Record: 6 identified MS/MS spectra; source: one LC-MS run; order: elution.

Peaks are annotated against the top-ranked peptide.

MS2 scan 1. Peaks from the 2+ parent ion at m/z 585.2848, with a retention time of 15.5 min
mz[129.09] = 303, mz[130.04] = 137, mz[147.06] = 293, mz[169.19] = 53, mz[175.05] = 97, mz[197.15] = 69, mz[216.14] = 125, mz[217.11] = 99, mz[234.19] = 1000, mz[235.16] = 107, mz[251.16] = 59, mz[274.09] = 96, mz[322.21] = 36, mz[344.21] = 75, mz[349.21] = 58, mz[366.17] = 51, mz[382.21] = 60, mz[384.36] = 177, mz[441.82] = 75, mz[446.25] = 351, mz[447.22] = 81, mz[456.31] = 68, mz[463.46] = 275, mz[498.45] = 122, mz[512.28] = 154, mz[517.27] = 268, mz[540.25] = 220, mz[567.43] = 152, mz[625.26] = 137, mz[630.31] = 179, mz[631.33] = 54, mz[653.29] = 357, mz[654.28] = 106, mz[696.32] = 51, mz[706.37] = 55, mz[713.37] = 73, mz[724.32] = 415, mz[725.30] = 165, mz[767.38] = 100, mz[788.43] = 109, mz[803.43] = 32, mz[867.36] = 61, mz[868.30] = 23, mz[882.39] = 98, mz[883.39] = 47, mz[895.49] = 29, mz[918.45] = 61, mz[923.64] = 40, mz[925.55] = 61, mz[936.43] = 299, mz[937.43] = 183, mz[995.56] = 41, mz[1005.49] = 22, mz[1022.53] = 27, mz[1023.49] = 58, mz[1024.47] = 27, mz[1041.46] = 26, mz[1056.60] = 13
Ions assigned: {"y2 +SK": 234.19, "y3 +D": 349.21, "y4 +P": 446.25, "y5 +A": 517.27, "y6 +L": 630.31, "y7 +H": 767.38, "y7++": 384.36, "y8 +D": 882.39, "y8++": 441.82, "y9 +L": 995.56, "y9++": 498.45, "b2 +AC": 175.05, "b5 +LDH": 540.25, "b6 +L": 653.29, "b7 +A": 724.32, "b9 +PD": 936.43, "b10 +S": 1023.49, "y1-H2O": 129.09, "y2-H2O": 216.14, "b7-H2O": 706.37, "b8-H2O": 803.43, "b9-H2O": 918.45, "b10-H2O": 1005.49, "a6": 625.26, "a7": 696.32, "y1 or a2": 147.06, "b10++ or a5": 512.28, "y4 iso1": 447.22, "y6 iso1": 631.33, "b6 iso1": 654.28, "b7 iso1": 725.30, "y8 iso1": 883.39, "b9 iso1": 937.43, "b10 iso1": 1024.47}
Call: ACLDHLAPDSK
Match confidence: high
Protein: Ras GTPase-activating-like protein IQGAP3 (IQGAP3, Q86VI3)
Organism: Homo sapiens

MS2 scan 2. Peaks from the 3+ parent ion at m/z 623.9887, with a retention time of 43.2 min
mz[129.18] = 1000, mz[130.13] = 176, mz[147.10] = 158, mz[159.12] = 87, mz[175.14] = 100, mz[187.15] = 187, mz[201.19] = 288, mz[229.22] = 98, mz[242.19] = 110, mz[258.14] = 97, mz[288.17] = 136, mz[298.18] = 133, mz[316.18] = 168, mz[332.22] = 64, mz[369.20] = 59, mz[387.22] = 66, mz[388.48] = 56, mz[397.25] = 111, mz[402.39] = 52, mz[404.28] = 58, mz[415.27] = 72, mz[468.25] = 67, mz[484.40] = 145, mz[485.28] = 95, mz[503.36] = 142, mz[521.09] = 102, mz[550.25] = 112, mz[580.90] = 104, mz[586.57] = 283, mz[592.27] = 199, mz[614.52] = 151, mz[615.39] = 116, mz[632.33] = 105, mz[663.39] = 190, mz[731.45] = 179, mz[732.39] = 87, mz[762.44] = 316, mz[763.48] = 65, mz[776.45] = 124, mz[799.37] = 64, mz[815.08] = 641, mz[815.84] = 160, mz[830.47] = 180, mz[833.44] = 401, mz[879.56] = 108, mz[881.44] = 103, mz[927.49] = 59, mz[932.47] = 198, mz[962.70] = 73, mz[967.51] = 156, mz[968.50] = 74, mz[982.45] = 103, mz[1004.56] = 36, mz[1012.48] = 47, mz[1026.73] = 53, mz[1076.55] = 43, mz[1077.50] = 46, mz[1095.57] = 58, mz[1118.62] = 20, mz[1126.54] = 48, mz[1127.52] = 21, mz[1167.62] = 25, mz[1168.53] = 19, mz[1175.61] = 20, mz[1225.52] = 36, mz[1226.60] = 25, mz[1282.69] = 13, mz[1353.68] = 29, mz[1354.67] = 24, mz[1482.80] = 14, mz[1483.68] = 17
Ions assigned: {"y1 +K": 147.10, "y3 +QE": 404.28, "y4 +V": 503.36, "y5 +E": 632.33, "y6 +V": 731.45, "y7 +V": 830.47, "y8 +H": 967.51, "y8++": 484.40, "y10 +SI": 1167.62, "y11 +D": 1282.69, "y14++ +GCW": 815.08, "y15+++ +K": 586.57, "b2 +IK": 242.19, "b4 +GC": 402.39, "b9++": 521.09, "y1-H2O": 129.18, "y2-H2O": 258.14, "y3-NH3": 387.22, "a7": 762.44, "imm. W": 159.12, "y6 iso1": 732.39, "y8 iso1": 968.50, "y10 iso1": 1168.53}
Call: IKGCWDSIHVVEVQEK
Match confidence: high
Protein: F-actin-capping protein subunit beta (CAPZB, P47756)
Organism: Homo sapiens

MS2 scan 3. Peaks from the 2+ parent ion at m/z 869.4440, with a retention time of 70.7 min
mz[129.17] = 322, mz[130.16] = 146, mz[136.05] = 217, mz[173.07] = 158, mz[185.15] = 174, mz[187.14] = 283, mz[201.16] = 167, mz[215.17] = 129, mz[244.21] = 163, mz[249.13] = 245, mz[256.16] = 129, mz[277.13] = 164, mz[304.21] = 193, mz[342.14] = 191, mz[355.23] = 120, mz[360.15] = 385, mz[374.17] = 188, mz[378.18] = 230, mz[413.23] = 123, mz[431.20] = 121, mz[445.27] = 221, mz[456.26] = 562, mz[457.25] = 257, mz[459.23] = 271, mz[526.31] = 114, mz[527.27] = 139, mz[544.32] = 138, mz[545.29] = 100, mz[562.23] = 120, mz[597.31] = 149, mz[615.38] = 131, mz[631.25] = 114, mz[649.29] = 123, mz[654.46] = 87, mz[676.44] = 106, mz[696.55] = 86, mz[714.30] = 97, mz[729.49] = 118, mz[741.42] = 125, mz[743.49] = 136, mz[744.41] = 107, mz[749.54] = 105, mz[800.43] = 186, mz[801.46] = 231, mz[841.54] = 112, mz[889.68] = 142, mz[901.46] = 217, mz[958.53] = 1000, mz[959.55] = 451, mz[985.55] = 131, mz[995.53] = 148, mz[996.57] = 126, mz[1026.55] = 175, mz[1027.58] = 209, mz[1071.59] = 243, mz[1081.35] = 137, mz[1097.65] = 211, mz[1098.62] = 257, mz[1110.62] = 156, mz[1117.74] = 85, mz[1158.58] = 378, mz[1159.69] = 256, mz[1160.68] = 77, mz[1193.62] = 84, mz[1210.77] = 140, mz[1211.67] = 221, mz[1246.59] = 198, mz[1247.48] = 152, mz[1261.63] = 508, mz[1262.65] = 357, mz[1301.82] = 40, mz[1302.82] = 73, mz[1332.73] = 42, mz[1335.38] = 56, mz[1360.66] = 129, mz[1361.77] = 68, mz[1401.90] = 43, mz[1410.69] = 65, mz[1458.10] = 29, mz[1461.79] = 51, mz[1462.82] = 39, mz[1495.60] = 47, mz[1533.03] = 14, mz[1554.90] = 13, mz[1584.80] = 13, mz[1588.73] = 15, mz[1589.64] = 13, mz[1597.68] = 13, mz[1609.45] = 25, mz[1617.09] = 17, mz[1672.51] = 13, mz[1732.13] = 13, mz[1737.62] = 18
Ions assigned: {"y4": 374.17, "y5 +A": 445.27, "y6 +V": 544.32, "y7 +A": 615.38, "y8 +N": 729.49, "y9 +A": 800.43, "y10 +T": 901.46, "y11 +G": 958.53, "y12 +I": 1071.59, "y13 +S": 1158.58, "y14 +C": 1261.63, "y14++": 631.25, "y15 +V": 1360.66, "y16 +T": 1461.79, "b2 +EF": 277.13, "b3 +T": 378.18, "y1-H2O": 129.17, "y6-H2O": 526.31, "y7-H2O": 597.31, "b3-H2O": 360.15, "b4-H2O": 459.23, "b5-H2O": 562.23, "b6-H2O": 649.29, "a2": 249.13, "y6-NH3 or y12-H2O++": 527.27, "y11 iso1": 959.55, "y13 iso1": 1159.69, "y14 iso1": 1262.65, "y15 iso1": 1361.77, "y16 iso1": 1462.82}
Call: EFTVCSIGTANAVAGAVK
Match confidence: high
Protein: Nuclear pore complex protein Nup160 (NUP160, Q12769)
Organism: Homo sapiens

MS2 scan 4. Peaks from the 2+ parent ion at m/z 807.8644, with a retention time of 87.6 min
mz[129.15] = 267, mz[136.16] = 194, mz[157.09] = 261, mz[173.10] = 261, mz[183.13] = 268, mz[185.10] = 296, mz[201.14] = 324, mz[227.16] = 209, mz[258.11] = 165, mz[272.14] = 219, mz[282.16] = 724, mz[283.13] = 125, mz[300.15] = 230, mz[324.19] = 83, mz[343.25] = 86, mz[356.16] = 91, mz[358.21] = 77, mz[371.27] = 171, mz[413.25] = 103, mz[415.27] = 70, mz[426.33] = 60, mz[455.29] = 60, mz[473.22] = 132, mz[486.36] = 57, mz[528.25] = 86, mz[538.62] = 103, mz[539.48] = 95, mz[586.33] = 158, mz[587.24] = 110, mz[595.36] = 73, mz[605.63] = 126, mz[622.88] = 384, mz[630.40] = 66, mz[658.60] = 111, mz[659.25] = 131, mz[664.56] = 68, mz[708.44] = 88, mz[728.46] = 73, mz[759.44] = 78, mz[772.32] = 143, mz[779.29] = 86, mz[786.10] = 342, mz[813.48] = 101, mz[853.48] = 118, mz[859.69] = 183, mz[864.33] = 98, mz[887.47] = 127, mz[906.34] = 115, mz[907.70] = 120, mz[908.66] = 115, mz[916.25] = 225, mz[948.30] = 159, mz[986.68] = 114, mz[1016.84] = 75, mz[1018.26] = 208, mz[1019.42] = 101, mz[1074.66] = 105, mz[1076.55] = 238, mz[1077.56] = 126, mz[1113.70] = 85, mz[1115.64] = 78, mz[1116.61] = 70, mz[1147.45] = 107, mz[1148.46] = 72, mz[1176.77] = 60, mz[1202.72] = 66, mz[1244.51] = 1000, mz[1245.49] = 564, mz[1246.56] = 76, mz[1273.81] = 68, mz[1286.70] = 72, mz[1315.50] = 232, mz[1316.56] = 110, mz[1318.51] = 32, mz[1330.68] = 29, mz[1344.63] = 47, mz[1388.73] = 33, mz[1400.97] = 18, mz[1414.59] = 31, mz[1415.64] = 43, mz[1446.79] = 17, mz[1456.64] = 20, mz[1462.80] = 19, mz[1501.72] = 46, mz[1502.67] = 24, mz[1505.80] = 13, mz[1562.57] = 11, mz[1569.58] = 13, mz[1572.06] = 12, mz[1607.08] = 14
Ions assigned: {"y3 +YCK": 413.25, "y4 +D": 528.25, "y5 +M": 659.25, "y6 +I": 772.32, "y7 +D": 887.47, "y8 +M": 1018.26, "y9 +E": 1147.45, "y10 +P": 1244.51, "y10++": 622.88, "y11 +A": 1315.50, "y12 +V": 1414.59, "y13 +S": 1501.72, "b2 +LS": 201.14, "b3 +V": 300.15, "b4 +A": 371.27, "b7 +PEM": 728.46, "b11": 1202.72, "y1-H2O": 129.15, "b2-H2O": 183.13, "b3-H2O": 282.16, "a2": 173.10, "a3": 272.14, "a4": 343.25, "imm. Y": 136.16, "y8 iso1": 1019.42, "y9 iso1": 1148.46, "y10 iso1": 1245.49, "y11 iso1": 1316.56, "y13 iso1": 1502.67}
Call: LSVAPEMDIMDYCK
Match confidence: high
Protein: Ubiquitin thioesterase otulin (OTULIN, Q96BN8)
Organism: Homo sapiens

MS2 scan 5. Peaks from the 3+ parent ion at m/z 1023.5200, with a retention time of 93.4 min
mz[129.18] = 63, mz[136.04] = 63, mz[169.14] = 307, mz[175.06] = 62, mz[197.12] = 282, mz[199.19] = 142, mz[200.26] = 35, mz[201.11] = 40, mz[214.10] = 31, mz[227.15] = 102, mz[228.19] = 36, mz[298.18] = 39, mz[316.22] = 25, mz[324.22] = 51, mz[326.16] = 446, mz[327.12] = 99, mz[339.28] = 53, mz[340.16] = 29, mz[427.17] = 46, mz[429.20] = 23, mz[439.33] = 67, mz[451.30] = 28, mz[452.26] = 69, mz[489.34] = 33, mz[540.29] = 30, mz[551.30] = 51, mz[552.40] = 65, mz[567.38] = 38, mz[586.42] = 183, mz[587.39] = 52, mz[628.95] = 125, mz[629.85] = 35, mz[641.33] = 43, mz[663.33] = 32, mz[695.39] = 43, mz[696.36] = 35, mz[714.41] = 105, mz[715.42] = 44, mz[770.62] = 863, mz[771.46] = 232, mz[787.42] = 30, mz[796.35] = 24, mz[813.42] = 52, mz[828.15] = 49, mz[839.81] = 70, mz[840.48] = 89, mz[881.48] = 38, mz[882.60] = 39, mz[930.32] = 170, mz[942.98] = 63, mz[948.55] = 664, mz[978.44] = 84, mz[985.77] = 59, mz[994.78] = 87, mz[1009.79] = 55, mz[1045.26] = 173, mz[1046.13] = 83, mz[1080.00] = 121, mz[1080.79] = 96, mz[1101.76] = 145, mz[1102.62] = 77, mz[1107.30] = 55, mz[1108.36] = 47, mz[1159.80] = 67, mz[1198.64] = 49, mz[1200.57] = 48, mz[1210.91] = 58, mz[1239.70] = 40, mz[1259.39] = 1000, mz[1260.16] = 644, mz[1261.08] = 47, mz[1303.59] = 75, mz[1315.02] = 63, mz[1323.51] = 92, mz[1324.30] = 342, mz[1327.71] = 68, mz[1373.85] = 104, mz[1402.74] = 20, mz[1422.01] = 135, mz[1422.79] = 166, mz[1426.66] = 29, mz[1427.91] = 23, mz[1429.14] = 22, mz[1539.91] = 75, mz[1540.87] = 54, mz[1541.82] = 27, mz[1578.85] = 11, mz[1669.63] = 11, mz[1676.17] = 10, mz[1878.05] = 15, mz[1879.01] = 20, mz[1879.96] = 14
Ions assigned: {"y1 +R": 175.06, "y3 +YL": 451.30, "y10++": 628.95, "y13 +PSV": 1539.91, "y13++": 770.62, "y14++ +D": 828.15, "y16++ +GF": 930.32, "y17++ +E": 994.78, "y18++ +T": 1045.26, "y19++ +L": 1101.76, "y22++ +PCD": 1259.39, "y23++ +E": 1323.51, "y25++ +PV": 1422.01, "y25+++": 948.55, "b2 +LL": 227.15, "b3 +P": 324.22, "b5 +VE": 552.40, "y6-H2O": 787.42, "a2": 199.19, "imm. Y": 136.04, "y13 iso1": 1540.87}
Call: LLPVEPCDLTEGFDPSVPPRTPQEYLR
Match confidence: high
Protein: Gem-associated protein 2 (GEMIN2, O14893)
Organism: Homo sapiens

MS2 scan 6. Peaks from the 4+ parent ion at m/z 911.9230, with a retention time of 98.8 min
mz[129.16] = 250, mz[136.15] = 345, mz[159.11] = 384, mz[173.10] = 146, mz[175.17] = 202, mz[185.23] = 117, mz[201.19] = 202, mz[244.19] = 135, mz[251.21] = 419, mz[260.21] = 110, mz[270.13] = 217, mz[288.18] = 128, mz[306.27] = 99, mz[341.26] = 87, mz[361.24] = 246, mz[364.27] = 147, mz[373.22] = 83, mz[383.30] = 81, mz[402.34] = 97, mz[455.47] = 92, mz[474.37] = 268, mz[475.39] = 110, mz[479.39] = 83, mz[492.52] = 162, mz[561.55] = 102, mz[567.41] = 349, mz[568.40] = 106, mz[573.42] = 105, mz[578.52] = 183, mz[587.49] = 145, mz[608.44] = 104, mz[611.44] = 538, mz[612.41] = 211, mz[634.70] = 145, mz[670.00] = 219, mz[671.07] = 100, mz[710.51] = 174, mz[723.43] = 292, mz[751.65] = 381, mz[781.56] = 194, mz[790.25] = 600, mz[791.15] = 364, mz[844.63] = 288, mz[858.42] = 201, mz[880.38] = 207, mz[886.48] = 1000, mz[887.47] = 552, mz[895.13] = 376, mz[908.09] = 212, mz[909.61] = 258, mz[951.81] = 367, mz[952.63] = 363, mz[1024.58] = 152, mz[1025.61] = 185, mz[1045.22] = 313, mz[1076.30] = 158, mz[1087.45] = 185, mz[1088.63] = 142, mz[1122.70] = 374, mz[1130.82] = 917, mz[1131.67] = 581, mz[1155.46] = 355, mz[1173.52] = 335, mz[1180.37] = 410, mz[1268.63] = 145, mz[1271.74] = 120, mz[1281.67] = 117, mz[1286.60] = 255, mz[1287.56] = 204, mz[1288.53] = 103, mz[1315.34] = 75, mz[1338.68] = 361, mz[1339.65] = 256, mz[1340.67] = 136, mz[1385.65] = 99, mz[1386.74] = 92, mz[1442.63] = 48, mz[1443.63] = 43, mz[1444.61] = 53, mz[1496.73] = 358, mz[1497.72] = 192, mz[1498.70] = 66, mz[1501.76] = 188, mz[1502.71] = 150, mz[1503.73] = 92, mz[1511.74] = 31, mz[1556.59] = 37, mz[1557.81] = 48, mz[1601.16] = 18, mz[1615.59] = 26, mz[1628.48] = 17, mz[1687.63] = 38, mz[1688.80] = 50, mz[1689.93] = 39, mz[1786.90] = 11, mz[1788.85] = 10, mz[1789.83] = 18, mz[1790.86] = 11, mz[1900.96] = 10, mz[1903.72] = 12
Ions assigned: {"y1 +R": 175.17, "y2 +W": 361.24, "y3 +L": 474.37, "y4 +H": 611.44, "y4++": 306.27, "y5 +V": 710.51, "y6 +A": 781.56, "y7 +Q": 909.61, "y7++": 455.47, "y8 +D": 1024.58, "y10 +EQ": 1281.67, "y11 +G": 1338.68, "y11++": 670.00, "y12 +Y": 1501.76, "y12++": 751.65, "y13++ +W": 844.63, "y14 +T": 1788.85, "y14++": 895.13, "y15++ +N": 951.81, "y16++ +W": 1045.22, "y18++ +GN": 1130.82, "y19++ +V": 1180.37, "b2 +LH": 251.21, "b3 +L": 364.27, "b4 +D": 479.39, "b5 +E": 608.44, "b6 +D": 723.43, "b7 +Y": 886.48, "b8++ +P": 492.52, "b10 +CS": 1173.52, "b10++": 587.49, "b11 +L": 1286.60, "b12 +V": 1385.65, "b13 +G": 1442.63, "b14 +N": 1556.59, "y28-H2O++": 1688.80, "b10-H2O": 1155.46, "b11-H2O": 1268.63, "imm. Y": 136.15, "imm. W": 159.11, "y3 iso1": 475.39, "y4 iso1": 612.41, "b7 iso1": 887.47, "b11 iso1": 1287.56, "y11 iso1": 1339.65, "b12 iso1": 1386.74, "b13 iso1": 1443.63, "y12 iso1": 1502.71}
Call: LHLDEDYPCSLVGNWNTWYGEQDQAVHLWR
Match confidence: high
Protein: Protein NipSnap homolog 1 (NIPSNAP1, Q9BPW8)
Organism: Homo sapiens

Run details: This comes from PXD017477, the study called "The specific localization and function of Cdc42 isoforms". Species sampled: Homo sapiens. Sample details: strain: HEK; material: cell lysate; extract: GFP-Trap immunoprecipitation, on-bead trypsin/LysC digest; time: 2 days after transfection. Proteins were cut into peptides with trypsin. Fragmentation by HCD; spectra measured on Orbitrap Fusion. Fragment tolerance: 0.5 m/z.